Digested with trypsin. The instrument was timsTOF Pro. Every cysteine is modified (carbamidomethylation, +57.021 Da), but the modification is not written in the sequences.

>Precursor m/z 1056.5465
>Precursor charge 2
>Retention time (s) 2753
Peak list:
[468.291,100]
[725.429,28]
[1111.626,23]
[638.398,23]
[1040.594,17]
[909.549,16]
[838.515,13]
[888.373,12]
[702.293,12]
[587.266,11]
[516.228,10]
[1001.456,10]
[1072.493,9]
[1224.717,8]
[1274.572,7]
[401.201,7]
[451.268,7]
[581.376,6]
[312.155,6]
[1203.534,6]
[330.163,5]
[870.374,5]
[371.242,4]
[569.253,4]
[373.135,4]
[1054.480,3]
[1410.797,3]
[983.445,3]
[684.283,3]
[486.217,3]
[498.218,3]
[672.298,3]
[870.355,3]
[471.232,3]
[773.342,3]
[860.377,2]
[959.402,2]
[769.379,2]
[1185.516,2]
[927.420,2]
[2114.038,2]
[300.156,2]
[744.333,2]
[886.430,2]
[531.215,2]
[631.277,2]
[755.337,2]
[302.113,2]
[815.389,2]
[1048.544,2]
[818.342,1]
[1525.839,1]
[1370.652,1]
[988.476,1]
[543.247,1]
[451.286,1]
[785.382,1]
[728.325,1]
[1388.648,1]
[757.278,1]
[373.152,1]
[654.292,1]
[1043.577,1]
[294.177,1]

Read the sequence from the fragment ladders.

The precursor appears at m/z 1056.5465 with charge 2+; its neutral mass is 2111.078 Da.

y-ion series, C-terminus onward, starting at 19.018 (water plus a proton):
y? 371.242: +352.224 = unidentified residues
y? 468.291: +97.049 = P
y? 581.376: +113.085 = L/I
y? 638.398: +57.022 = G
y? 725.429: +87.031 = S
y? 838.515: +113.086 = L/I
y? 909.549: +71.034 = A
y? 1040.594: +131.045 = M
y? 1111.626: +71.032 = A
y? 1224.717: +113.091 = L/I
y? 1410.797: +186.080 = W
The last y ion falls 701.29 short of MH+, which corresponds to unidentified residues

b fragments, read from the N-terminus, starting with one proton (1.007):
b? 330.163: +329.156 = unidentified residues
b? 401.201: +71.038 = A
b? 516.228: +115.027 = D
b? 587.266: +71.038 = A
b? 702.293: +115.027 = D
b? 888.373: +186.080 = W
b? 1001.456: +113.083 = L/I
b? 1072.493: +71.037 = A
b? 1203.534: +131.041 = M
b? 1274.572: +71.038 = A

Partial sequence: (329.156 Da)ADADWLAMALSGLP(352.224 Da). Each L may be isoleucine.

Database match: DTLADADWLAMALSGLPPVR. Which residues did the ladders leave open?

DTL weighs 329.159, for the gap of 329.156.
PVR weighs 352.222, for the gap of 352.224.
Total: 2111.072 Da calculated, 2111.078 Da from the precursor.

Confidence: 99%
Fragment ions: 468.291 (y4) | 725.429 (y7) | 1111.626 (y11) | 638.398 (y6) | 1040.594 (y10) | 909.549 (y9) | 838.515 (y8) | 888.373 (b8) | 702.293 (b7) | 587.266 (b6) | 516.228 (b5) | 1001.456 (b9) | 1072.493 (b10) | 1224.717 (y12) | 1274.572 (b12) | 401.201 (b4) | 451.268 (y4-17) | 581.376 (y5) | 312.155 (b3-18) | 1203.534 (b11) | 330.163 (b3) | 371.242 (y3) | 569.253 (b6-18) | 373.135 (int ADAD) | 1054.480 (b10-18) | 1410.797 (y13) | 983.445 (b9-18) | 684.283 (b7-18) | 498.218 (b5-18) | 870.355 (b8-18) | 860.377 (a8) | 1185.516 (b11-18) | 300.156 (int LAD) | 302.113 (int DW) | 373.152 (int ADW)